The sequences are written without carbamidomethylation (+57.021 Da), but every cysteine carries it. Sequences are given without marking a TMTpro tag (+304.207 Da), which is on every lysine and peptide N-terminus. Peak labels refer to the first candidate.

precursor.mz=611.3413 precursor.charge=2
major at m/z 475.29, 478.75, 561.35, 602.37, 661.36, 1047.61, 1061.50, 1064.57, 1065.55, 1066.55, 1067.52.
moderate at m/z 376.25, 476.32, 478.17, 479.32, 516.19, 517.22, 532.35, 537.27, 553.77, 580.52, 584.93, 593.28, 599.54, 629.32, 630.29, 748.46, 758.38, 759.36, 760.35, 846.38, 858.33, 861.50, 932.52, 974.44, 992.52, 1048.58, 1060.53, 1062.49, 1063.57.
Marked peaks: {"561.35": "y5", "846.38": "y8 +GVE", "376.25": "b1 +A", "532.35": "b3 +GV", "661.36": "b4 +E", "748.46": "b5 +S", "861.50": "b6 +L", "932.52": "b7 +A", "1047.61": "b8 +D", "602.37": "precursor-H2O^2", "1048.58": "b8+i"}
Top hit: AGVESLADR
Probability: 0.99
Monoisotopic mass: 1220.6686 Da
Precursor mass error: -0.4 ppm
Backbone bonds with an ion: 7 of 8
Order not shown by the fragments: G2-V3

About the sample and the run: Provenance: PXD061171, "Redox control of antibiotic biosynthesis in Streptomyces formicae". The material is from Streptomyces formicae. Recorded for this sample: material: whole-cell biomass; medium: SFM agar; time: 5 days growth. The protein sample was treated with trypsin for digestion. MS2 spectra: CID, acquired on Orbitrap Eclipse. Expect fragment mass errors of up to 0.5 m/z.